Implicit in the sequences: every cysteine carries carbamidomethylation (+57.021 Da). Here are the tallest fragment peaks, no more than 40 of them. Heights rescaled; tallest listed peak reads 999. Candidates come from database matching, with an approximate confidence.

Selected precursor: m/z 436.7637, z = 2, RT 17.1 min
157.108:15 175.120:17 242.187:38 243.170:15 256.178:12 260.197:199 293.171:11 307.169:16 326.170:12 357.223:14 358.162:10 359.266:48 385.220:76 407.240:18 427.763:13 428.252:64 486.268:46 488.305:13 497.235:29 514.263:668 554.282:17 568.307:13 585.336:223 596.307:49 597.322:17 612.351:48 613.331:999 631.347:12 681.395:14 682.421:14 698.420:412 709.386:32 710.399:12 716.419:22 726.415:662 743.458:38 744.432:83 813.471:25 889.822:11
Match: RVEEVLK, firm, 99%
Mods: none
Molecular formula: C38H69N11O12
Calculated monoisotopic mass: 871.5127 Da
Explained intensity: 91%
Backbone bonds with an ion: 6 of 6
Protein match: Small ribosomal subunit protein bS1 (rpsA, O67462)
Organism: Aquifex aeolicus
Measured neutral mass: 871.513 Da
Fragment matches:
y(2)-H2O: 242.187
y(2)-NH3: 243.170
b(2): 256.178
y(2): 260.197
b(5)++: 307.169
a(3): 357.223
int VEE: 358.162
y(3): 359.266
b(3): 385.220
parent-H2O++: 427.763
parent-NH3++: 428.252
a(4): 486.268
y(4): 488.305
b(4)-NH3: 497.235
b(4): 514.263
a(5): 585.336
b(5)-NH3: 596.307
b(5): 613.331
a(6): 698.420
b(6)-NH3: 709.386
y(6): 716.419
b(6): 726.415

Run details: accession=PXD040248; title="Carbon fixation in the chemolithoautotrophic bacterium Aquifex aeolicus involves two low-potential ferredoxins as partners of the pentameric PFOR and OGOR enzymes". Sample origin: Aquifex aeolicus. The proteins had been digested by trypsin. Mass spectrometer: Q Exactive. Fragmentation method: HCD.